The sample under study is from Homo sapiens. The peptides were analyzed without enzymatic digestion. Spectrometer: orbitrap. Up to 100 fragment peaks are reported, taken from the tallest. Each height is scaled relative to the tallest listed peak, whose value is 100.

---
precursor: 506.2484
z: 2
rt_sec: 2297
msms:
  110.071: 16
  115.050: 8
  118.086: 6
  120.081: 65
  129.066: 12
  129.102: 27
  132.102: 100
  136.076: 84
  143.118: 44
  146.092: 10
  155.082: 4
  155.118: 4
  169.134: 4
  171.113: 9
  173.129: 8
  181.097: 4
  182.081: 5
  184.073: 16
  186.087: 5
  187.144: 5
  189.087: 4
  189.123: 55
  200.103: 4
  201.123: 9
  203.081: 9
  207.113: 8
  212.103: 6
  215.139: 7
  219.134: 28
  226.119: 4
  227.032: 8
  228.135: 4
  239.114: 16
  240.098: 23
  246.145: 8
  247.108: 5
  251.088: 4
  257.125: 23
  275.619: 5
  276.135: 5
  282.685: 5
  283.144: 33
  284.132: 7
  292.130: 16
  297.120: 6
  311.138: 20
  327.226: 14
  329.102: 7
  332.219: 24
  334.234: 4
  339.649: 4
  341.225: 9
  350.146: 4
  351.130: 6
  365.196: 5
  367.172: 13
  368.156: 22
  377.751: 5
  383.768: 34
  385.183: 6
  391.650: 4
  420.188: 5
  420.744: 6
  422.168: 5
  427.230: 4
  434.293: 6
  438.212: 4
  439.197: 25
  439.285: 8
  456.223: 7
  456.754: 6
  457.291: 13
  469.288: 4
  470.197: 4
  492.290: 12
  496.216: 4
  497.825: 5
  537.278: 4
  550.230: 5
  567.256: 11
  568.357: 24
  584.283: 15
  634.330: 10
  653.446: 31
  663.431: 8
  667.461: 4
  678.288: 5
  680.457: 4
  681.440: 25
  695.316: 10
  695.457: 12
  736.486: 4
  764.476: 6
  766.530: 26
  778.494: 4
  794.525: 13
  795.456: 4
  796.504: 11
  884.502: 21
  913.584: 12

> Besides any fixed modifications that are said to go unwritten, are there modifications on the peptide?
The answer is no.

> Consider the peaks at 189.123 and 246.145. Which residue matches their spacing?
Delta = 57.022; match: glycine (G) (residue mass 57.021).

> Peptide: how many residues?
Its length is 9 residues.

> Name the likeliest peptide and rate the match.
1. FYQQQAGGL [99%]

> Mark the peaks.
  132.102 y1
  189.123 y2
  246.145 y3
  311.138 b2
  439.197 b3
  567.256 b4
  695.316 b5
  171.113 y2-H2O
  228.135 y3-H2O
  422.168 b3-NH3
  550.230 b4-NH3
  678.288 b5-NH3
  283.144 a2
  186.087 int AGG
  257.125 int QAG
  385.183 int QQQ
  420.188 int YQQ
  456.223 int QQQA
  120.081 Imm-F
  136.076 Imm-Y

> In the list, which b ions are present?
b2, b3, b4 and b5.

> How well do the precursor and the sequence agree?
The computed m/z is 506.2483; the error is therefore +0.1 ppm.